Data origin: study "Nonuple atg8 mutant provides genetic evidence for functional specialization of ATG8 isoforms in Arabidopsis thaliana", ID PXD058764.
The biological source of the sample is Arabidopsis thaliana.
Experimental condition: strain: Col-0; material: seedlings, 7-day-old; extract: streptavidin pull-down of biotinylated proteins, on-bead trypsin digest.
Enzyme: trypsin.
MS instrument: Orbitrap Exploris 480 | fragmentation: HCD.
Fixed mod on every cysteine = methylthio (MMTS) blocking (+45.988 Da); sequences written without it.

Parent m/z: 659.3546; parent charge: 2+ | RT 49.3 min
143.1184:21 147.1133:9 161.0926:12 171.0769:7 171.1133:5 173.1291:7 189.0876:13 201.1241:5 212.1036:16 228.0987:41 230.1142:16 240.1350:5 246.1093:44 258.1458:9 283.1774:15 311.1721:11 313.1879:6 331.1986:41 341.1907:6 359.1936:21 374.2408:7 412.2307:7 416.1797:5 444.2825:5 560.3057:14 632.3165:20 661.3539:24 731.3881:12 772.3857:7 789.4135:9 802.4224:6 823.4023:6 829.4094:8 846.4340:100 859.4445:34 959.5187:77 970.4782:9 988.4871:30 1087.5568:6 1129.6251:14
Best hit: TSGILGQTGEQVK
Match probability: 99%
Modifications: none | Mass error: +0.8 ppm | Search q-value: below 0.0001 | Precursor neutral mass: 1316.695 Da
Peaks accounted for:
143.1184 21 internal GI-CO
147.1133 9 y1
161.0926 12 a2
171.0769 7 b2-H2O
171.1133 5 internal GI
173.1291 7 unknown
189.0876 13 b2
201.1241 5 unknown
212.1036 16 internal QT-H2O
228.0987 41 b3-H2O
230.1142 16 internal QT
240.1350 5 internal SGI-H2O
246.1093 44 b3
258.1458 9 internal SGI
283.1774 15 unknown
311.1721 11 unknown
313.1879 6 unknown
331.1986 41 a4
341.1907 6 unknown
359.1936 21 b4
374.2408 7 y3
412.2307 7 unknown
416.1797 5 internal QTGE
444.2825 5 unknown
560.3057 14 y5
632.3165 20 unknown
661.3539 24 y6
731.3881 12 unknown
772.3857 7 y7-NH3
789.4135 9 y7
802.4224 6 unknown
823.4023 6 unknown
829.4094 8 y8-NH3
846.4340 100 y8
859.4445 34 unknown
959.5187 77 y9
970.4782 9 unknown
988.4871 30 unknown
1087.5568 6 unknown
1129.6251 14 y11